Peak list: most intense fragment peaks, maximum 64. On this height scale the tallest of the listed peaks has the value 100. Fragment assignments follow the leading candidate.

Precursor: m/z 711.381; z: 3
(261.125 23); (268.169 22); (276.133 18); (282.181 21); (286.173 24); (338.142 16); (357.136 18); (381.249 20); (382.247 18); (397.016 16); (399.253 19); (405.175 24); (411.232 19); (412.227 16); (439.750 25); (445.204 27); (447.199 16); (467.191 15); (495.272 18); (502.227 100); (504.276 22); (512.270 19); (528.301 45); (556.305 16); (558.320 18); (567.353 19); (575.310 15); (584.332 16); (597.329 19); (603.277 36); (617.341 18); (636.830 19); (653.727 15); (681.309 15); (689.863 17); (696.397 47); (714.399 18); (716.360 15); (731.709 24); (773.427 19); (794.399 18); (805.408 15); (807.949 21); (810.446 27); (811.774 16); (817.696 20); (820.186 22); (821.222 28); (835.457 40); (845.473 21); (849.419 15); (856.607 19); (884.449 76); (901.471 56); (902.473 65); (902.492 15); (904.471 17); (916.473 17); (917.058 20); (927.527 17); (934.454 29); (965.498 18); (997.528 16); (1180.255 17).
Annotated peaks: y4 (445.204) | y5 (502.227) | y6 (603.277) | y7 (716.360) | y9 (901.471) | b3 (286.173) | b4 (399.253) | b5 (528.301) | b7 (714.399) | y9-NH3 (884.449) | y10-NH3 (997.528) | y15-NH3²⁺ (794.399) | y18-H2O²⁺ (965.498) | b3-H2O (268.169) | b4-H2O (381.249) | b6-H2O (597.329) | b7-H2O (696.397) | b16-H2O²⁺ (835.457) | int. FQ (276.133) | int. FQE (405.175) | y9+i (902.473)
Plausible peptides: {"LATLESVFQELGKLTGPSNQ": "highly likely"}
PTMs: none; Monoisotopic mass: 2131.1161 Da; Explained intensity: 47%; Bonds covered: 9 of 19; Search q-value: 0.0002; Source protein: Secretogranin-2 (Scg2, Q03517); Residues: 197-216; Taxon: Mus musculus; Measured neutral mass: 2131.121 Da

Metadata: Origin (species): Mus musculus. Conditions of this sample: material: cerebellum; extract: endogenous peptide extract. The experiment did not involve protease digestion of the sample. The spectra were recorded on timsTOF HT.